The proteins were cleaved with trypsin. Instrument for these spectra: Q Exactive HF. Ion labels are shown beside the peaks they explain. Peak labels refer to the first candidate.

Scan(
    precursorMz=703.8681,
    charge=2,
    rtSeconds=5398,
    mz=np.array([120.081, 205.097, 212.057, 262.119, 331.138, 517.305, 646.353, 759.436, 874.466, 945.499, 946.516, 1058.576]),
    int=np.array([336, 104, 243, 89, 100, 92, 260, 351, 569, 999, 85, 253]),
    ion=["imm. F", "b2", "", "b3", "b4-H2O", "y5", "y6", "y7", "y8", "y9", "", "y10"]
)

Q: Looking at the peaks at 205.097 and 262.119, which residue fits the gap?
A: Observed 57.022, residue mass 57.021, matched to glycine (G).

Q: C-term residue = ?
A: Residue: arginine (R).

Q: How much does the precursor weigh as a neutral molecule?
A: 1405.722 Da, where the mass equals 2 times (m/z − 1.00728).

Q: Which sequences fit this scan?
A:
#1 FGGSLADLEAVTAR (prob. 0.99)

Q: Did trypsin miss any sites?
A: No, none.

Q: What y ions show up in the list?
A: y5, y6, y7, y8, y9 and y10.